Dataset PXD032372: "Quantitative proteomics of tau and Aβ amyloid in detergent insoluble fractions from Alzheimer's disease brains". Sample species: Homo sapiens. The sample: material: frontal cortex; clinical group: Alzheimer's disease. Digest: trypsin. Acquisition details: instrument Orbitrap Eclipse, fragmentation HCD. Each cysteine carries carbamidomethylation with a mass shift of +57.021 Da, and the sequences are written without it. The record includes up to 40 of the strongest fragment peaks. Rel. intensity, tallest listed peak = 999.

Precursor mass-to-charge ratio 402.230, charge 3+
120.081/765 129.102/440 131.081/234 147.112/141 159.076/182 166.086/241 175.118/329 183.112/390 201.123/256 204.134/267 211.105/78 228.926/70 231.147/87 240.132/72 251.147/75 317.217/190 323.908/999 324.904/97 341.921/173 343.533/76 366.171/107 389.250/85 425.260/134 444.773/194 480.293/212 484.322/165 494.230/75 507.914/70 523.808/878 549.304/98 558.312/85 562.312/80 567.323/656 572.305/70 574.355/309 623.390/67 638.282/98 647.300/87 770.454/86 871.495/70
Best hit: ASSATFRPVIR (prob. 99%)
Mods: none
Formula: C53H89N17O15
Explained intensity: 41%
Precursor neutral mass: 1203.668 Da
Fragment matches: F immonium = 120.081, a2 = 131.081, b2 = 159.076, y1 = 175.118, y7++ = 444.773, y8++ = 480.293, y4 = 484.322, y9++ = 523.808, y10++ = 567.323